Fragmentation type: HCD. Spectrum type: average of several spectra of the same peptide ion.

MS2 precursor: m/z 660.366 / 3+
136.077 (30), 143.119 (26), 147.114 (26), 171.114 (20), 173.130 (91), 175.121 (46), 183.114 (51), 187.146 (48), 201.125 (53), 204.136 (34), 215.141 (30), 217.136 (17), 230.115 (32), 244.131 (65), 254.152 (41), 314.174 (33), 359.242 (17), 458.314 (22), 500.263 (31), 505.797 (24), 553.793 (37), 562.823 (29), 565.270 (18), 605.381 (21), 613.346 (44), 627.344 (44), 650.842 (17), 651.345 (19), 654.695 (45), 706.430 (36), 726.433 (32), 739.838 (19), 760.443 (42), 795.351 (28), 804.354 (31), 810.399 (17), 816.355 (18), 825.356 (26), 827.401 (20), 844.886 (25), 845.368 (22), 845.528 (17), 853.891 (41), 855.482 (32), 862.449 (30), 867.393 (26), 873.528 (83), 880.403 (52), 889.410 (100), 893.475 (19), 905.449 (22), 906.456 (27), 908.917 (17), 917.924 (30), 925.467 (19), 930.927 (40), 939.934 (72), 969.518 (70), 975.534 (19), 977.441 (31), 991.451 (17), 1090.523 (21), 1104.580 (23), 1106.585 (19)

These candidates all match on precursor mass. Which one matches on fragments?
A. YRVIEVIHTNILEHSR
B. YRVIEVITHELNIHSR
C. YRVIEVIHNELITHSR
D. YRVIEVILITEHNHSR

C - YRVIEVIHNELITHSR.

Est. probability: 99%
Fragment matches:
ion	m/z
immonium Y	136.077
y1	175.121
y4	500.263
b8^2	505.797
y9^2	553.793
b9^2	562.823
y5	613.346
b10^2	627.344
precursor-NH3^3	654.695
y6	726.433
b6	760.443
a7	845.528
y7	855.482
b7	873.528
y8	969.518
y9	1106.585